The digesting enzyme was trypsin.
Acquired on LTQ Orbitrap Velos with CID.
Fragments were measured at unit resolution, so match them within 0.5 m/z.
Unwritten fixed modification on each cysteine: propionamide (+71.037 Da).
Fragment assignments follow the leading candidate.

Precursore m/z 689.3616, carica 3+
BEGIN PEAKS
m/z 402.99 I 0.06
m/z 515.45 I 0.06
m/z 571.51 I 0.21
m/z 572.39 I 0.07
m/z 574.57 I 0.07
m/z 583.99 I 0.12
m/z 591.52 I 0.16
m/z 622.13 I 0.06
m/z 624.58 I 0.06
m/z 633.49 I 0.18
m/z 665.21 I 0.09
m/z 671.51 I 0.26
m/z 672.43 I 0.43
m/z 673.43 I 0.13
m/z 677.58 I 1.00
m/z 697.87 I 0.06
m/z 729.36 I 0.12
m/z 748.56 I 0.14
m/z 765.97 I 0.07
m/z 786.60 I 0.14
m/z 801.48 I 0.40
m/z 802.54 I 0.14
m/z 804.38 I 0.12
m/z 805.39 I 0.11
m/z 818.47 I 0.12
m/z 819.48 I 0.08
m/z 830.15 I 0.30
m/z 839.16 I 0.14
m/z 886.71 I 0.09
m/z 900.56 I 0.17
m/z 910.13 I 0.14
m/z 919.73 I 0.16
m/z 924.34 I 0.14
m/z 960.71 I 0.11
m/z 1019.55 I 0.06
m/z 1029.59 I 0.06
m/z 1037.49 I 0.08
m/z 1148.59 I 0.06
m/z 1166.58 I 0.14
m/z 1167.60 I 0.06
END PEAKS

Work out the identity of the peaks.
515.45 (y9++), 571.51 (y5), 572.39 (y5 isotope), 583.99 (b10++), 633.49 (b11++), 672.43 (y6), 673.43 (y6 isotope), 697.87 (b12++), 729.36 (y13-H2O++), 748.56 (b13++), 786.60 (y14-H2O++), 801.48 (y7), 802.54 (y7 isotope), 830.15 (y15-H2O++), 839.16 (y15++), 886.71 (y16-H2O++), 900.56 (y8), 910.13 (b16++), 924.34 (b8), 960.71 (b17++ or y17-NH3++), 1019.55 (b9-H2O), 1029.59 (y9), 1037.49 (b9), 1148.59 (b10-H2O), 1166.58 (b10), 1167.60 (b10 isotope)

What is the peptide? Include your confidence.
EFLSNEGFIEVETPILTK (prob. 0.99)